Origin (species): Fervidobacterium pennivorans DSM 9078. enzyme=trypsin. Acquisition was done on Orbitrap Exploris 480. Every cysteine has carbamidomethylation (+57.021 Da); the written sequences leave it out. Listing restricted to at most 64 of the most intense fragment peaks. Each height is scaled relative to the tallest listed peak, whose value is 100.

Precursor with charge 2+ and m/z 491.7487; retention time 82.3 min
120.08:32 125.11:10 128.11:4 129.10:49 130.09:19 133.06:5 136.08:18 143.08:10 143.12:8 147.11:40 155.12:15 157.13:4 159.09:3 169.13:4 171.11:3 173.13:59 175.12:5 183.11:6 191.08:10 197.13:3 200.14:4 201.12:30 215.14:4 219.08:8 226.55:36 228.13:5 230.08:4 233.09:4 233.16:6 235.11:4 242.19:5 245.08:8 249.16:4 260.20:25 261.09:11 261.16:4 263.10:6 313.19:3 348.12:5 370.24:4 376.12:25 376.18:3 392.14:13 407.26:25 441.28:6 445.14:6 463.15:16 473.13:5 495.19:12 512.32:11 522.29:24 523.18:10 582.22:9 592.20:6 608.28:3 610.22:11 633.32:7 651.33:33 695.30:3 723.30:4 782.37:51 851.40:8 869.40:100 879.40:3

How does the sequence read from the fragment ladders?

The neutral mass of the precursor (m/z 491.7487, 2+) is 981.483 Da.

Starting from water plus a proton (19.018), the y series reads from the C-terminus:
y1 147.11: +128.09 = K
y2 260.20: +113.09 = L/I
y3 407.26: +147.06 = F
y4 522.29: +115.03 = D
y5 651.33: +129.04 = E
y6 782.37: +131.04 = M
y7 869.40: +87.03 = S
Gap between the last y ion and the whole peptide (MH+): 113.09 = L/I

b series, read from the N-terminus, beginning at a proton (1.007):
b2 201.12: +200.11 = a gap (could be L/I + S, or T + V, in either order)
b ion 723.30: +522.18 = a gap, not read here
Mass difference, last b ion to MH+ minus H2O: 241.18 = a gap (could be K + L/I, in either order)

Peptide matched to the spectrum: LSMEDFLK, computed mass 981.484 Da. The ladders do not distinguish L from I.

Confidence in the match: 0.99
Marked peaks: 120.08 = F immonium | 129.10 = y1-H2O | 130.09 = y1-NH3 | 147.11 = y1 | 173.13 = a2 | 183.11 = b2-H2O | 191.08 = internal SM-CO | 201.12 = b2 | 219.08 = internal SM | 233.09 = internal ME-CO | 233.16 = internal FL-CO | 235.11 = internal DF-CO | 242.19 = y2-H2O | 245.08 = internal ED | 260.20 = y2 | 261.09 = internal ME | 261.16 = internal FL | 263.10 = internal DF | 348.12 = internal SME | 376.12 = internal MED | 376.18 = internal DFL | 392.14 = internal EDF | 407.26 = y3 | 463.15 = internal SMED | 522.29 = y4 | 523.18 = internal MEDF | 633.32 = y5-H2O | 651.33 = y5 | 695.30 = a6 | 723.30 = b6 | 782.37 = y6 | 851.40 = y7-H2O | 869.40 = y7